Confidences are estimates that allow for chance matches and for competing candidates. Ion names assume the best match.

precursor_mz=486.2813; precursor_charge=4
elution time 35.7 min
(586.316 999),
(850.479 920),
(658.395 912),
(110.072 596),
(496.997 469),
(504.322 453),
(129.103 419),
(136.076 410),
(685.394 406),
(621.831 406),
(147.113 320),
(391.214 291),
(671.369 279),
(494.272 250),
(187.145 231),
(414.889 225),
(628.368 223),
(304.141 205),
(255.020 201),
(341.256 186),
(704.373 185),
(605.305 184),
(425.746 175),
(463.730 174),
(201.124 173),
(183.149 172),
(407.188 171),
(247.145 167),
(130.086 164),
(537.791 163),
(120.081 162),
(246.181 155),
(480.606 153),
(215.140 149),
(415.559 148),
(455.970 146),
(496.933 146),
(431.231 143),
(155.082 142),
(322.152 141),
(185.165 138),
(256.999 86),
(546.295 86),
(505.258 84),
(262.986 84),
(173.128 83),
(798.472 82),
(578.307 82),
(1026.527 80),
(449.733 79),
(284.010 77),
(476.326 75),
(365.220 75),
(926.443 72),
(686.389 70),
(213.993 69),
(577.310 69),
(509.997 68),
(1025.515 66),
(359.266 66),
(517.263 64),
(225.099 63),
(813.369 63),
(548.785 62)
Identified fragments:
- y1, 147.11
- y2, 246.18
- y3, 359.27
- y7, 850.48
- y7²⁺, 425.75
- y8²⁺, 494.27
- y9²⁺, 537.79
- y10²⁺, 586.32
- y10³⁺, 391.21
- y12²⁺, 671.37
- b3, 341.26
- b4, 504.32
- b6, 658.40
- y1-H2O, 129.10
- y1-NH3, 130.09
- y10-H2O²⁺, 577.31
- a4, 476.33
- internal PG, 155.08
- internal SH, 225.10
- internal PSH-H2O, 304.14
- internal PSH, 322.15
- internal PGLP, 365.22
- internal IYPG, 431.23
- internal PQHEL, 605.31
- internal PQHELV, 704.37
- Imm-H, 110.07
- Imm-Y, 136.08
Likeliest peptide: KVIYPGLPSHPQHELVK, 0.99
Formula: C91H144N24O23 | Matched intensity: 60% | Protein match: Cystathionine gamma-lyase (CTH, P32929) | Residues: 288-304 | Measured neutral mass: 1941.096 Da | Order not fixed by the main ion series: K1-I3, P11-E14

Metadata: This sample is of Homo sapiens origin. Note that fragmentation was by HCD.